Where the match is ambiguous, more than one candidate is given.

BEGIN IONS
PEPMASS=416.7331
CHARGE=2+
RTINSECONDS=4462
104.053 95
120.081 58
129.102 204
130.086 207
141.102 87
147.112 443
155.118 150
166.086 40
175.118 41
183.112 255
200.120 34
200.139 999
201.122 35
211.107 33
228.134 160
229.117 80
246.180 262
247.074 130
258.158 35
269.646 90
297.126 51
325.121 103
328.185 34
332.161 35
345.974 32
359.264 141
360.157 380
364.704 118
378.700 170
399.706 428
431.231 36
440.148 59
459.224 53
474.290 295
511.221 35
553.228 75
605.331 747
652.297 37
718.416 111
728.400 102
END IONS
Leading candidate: NLMDLVK (confidence 50%); NIMDLVK (confidence 50%)
The sequence fits with Ile and with Leu.
Precursor neutral mass: 831.452 Da
Assignments, taking the likeliest candidate: a2 = 200.139, y5 = 605.331, y1 = 147.112, internal-LMD = 360.157, y4 = 474.290, y2 = 246.180, y1-NH3 = 130.086, y1-H2O = 129.102, b2 = 228.134, y3 = 359.264, internal-MD = 247.074, y6 = 718.416, imm(M) = 104.053, internal-DL = 229.117, internal-MDLV = 459.224, internal-DL-CO = 201.122, internal-DLV = 328.185, b2-NH3 = 211.107

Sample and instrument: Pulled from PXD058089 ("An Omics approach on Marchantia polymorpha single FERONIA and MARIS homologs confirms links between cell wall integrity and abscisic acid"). The sample comes from Marchantia polymorpha. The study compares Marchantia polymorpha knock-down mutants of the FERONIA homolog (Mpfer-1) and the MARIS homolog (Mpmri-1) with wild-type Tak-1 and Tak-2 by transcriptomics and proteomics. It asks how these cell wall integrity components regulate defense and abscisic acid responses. Experimental condition: run type: fraction series; material: thallus with rhizoids; pooled conditions: Tak-1, Tak-2, Mpfer-1, Mpmri-1; extract: strong cation exchange fractionation; fraction: SCX fraction 6. Proteolysis was carried out with trypsin. Instrument: Q Exactive Plus (fragmentation by HCD).